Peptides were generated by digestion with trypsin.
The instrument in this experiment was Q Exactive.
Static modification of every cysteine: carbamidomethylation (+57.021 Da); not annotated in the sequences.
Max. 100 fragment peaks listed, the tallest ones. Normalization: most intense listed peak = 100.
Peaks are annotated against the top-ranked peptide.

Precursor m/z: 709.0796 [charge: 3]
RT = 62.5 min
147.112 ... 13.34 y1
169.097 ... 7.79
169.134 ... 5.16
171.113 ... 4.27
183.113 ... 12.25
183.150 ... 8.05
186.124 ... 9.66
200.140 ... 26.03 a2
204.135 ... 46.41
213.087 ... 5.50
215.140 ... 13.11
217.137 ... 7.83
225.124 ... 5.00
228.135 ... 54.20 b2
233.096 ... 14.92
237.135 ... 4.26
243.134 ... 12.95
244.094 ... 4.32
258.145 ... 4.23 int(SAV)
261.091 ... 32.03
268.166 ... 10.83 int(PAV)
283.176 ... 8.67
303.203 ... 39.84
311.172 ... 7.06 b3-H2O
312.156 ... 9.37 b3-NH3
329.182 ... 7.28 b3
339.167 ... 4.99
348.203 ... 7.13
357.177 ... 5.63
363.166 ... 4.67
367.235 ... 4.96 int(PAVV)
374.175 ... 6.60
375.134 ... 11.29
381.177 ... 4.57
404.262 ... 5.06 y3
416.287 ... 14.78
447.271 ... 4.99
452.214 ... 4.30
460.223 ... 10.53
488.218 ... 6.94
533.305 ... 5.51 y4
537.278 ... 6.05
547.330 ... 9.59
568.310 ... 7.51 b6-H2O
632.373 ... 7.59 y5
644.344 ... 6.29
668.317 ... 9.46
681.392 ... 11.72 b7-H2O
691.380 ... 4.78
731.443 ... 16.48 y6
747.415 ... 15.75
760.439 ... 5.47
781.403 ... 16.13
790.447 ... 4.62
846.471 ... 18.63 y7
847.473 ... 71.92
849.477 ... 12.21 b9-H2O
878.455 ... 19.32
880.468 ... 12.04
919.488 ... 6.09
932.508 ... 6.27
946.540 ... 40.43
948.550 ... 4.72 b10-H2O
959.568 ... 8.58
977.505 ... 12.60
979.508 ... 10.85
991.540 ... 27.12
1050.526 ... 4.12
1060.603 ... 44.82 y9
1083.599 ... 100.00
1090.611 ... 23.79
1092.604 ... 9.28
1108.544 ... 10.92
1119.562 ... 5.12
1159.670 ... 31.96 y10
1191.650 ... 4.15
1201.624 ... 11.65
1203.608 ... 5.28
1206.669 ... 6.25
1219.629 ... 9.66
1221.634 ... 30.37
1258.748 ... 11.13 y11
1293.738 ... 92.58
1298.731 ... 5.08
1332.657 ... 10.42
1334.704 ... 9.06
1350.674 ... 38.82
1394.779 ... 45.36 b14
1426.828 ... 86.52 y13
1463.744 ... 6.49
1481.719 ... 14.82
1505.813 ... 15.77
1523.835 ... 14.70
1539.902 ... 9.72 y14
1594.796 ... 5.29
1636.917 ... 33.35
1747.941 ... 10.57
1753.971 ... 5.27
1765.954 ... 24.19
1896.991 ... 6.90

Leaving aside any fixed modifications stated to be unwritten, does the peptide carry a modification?
Negative.

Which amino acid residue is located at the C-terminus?
The residue is lysine (K).

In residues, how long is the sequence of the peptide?
20 residues.

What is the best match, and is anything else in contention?
QVTSAVLPAVVTLDVVETRK 0.99
Probably co-isolated: GGIMEIETPIHVSNVMIVGK (3+), giving y2 at 204.135, y3 at 303.203, y4 at 416.287, b5 at 488.218, y5 at 547.330, y7 at 760.439, y8 at 847.473, y9 at 946.540, y10 at 1083.599, y12 at 1293.738, y14 at 1523.835, y15 at 1636.917, y16 at 1765.954, y17 at 1896.991